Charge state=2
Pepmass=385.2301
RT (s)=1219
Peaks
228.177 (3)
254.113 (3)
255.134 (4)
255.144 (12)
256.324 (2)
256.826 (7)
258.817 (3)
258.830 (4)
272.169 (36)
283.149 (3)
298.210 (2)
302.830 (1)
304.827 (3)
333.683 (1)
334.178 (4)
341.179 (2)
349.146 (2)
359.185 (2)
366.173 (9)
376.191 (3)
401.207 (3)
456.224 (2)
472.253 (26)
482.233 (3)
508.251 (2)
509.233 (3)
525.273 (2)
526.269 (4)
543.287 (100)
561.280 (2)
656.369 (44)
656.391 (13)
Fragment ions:
y2 +PR: 272.169
y3 +E: 401.207
y4 +A: 472.253
y5 +A: 543.287
y6 +L: 656.369
b3 +LLA: 298.210
y2-NH3: 255.144
y5-H2O: 525.273
y5-NH3: 526.269
Candidate: LLAAEPR (very high, 99%)
Modified residues: none
Matched intensity: 74%
Protein: Transcriptional regulator xylR (xylR, A0A0H3CCI6)
Position in protein: 245-251
Protein's organism: Caulobacter vibrioides
Measured neutral mass: 768.446 Da
Residues whose order the peaks leave open: P6-R7

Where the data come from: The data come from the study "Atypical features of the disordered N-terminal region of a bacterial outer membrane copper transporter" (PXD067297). The sample originates from Caulobacter vibrioides NA1000. Recorded for this sample: strain: NA1000; medium: PYE. Digest: trypsin. Acquisition was done on timsTOF Pro.